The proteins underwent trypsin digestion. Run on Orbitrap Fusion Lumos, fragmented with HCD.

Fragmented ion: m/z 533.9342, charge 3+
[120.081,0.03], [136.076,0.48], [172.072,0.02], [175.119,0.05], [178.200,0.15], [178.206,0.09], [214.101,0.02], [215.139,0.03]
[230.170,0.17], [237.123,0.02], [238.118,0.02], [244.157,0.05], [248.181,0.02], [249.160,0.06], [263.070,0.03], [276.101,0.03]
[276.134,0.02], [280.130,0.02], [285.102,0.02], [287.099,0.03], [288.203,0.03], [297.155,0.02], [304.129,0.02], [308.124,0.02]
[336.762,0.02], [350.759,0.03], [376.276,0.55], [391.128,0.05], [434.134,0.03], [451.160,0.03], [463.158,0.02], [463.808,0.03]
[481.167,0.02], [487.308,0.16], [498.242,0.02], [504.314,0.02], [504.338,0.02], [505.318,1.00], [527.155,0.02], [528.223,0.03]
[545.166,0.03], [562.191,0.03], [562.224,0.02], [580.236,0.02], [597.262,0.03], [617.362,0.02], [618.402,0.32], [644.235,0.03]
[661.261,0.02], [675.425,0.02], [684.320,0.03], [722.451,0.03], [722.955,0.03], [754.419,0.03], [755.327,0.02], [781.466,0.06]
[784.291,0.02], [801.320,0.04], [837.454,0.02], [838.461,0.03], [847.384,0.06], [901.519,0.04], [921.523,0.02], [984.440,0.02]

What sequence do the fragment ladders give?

Neutral mass 1598.781 Da (precursor m/z 533.9342, 3+).

Starting from water plus a proton (19.018), the y series reads from the C-terminus:
y1 376.276: +357.258 = K(+229.16)
y2 505.318: +129.042 = E
y3 618.402: +113.084 = L/I
y4 781.466: +163.064 = Y
End of the y ladder to MH+: 818.32 = a stretch that the mass alone does not identify

Starting from a proton (1.007), the b series reads from the N-terminus:
b2 172.072: +171.065 = maybe G + N; order not shown
b3 287.099: +115.027 = D
b4 434.134: +147.035 = M(+15.99)
b5 562.191: +128.057 = Q
b6 661.261: +99.070 = V

From b 661.261, y 781.466 and the neutral mass: 158.07 = maybe A + S, or G + T; order not shown

That gives <171.065>DM(ox)QV<158.07>YLEK(tmt); these steps do not settle the rest. I and L are not distinguished.

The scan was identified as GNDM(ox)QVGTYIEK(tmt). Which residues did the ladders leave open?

Gap 171.065 -> GN (171.064)
Gap 158.07 -> GT (158.069)
Its calculated mass is 1598.781 Da, and the precursor gives 1598.781.

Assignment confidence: 99%
Peak labels:
| m/z | ion |
|---|---|
| 136.076 | immonium Y |
| 172.072 | b2 |
| 230.170 | cleaved tag |
| 244.157 | y2-H2O^2 |
| 263.070 | internal DM(ox) |
| 276.101 | internal M(ox)Q |
| 287.099 | b3 |
| 376.276 | y1 |
| 391.128 | internal DM(ox)Q |
| 434.134 | b4 |
| 487.308 | y2-H2O |
| 505.318 | y2 |
| 545.166 | b5-NH3 |
| 562.191 | b5 |
| 597.262 | b6-CH4SO |
| 618.402 | y3 |
| 644.235 | b6-NH3 |
| 661.261 | b6 |
| 755.327 | b8-CH4SO |
| 781.466 | y4 |
| 801.320 | b8-H2O |
| 921.523 | y6-H2O |